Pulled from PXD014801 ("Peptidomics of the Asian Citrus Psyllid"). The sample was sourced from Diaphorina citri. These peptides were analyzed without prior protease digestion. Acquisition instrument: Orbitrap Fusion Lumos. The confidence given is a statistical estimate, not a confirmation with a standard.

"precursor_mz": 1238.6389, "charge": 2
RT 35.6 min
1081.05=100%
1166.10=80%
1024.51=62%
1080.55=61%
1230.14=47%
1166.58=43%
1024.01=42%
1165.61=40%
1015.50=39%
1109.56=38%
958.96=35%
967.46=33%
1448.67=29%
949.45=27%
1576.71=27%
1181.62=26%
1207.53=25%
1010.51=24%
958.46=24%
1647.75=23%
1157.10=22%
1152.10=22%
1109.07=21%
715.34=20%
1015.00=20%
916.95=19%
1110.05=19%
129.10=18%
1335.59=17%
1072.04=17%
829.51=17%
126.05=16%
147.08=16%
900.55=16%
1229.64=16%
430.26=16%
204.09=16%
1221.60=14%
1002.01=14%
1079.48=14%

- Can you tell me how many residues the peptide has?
  Residue count: 22.

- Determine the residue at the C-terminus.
  The residue is glutamine (Q).

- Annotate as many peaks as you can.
  147.08 (y(1)); 430.26 (y(4)); 715.34 (b(6)); 829.51 (y(8)); 900.55 (y(9)); 916.95 (b(16)^2); 949.45 (b(8)); 958.46 (b(17)-H2O^2); 958.96 (b(17)-NH3^2); 967.46 (b(17)^2); 1015.00 (b(18)-H2O^2); 1015.50 (b(18)-NH3^2); 1024.01 (b(18)^2); 1024.51 (b(18)^2 iso1); 1072.04 (b(19)-NH3^2); 1080.55 (b(19)^2); 1081.05 (b(19)^2 iso1); 1109.07 (b(20)^2); 1109.56 (b(20)^2 iso1); 1157.10 (b(21)-NH3^2); 1165.61 (b(21)^2); 1166.10 (b(21)^2 iso1); 1207.53 (b(10)); 1229.64 (p-H2O^2); 1230.14 (p-NH3^2); 1335.59 (b(11)); 1448.67 (b(12)); 1576.71 (b(13)); 1647.75 (b(14))

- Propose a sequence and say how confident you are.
  DEAKRDFSEEQLQAGKTIIGLQ
Confidence: 99%

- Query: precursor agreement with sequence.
  Against the calculated m/z of 1238.6375, the error is +1.1 ppm.

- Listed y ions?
  y1, y4, y8 and y9.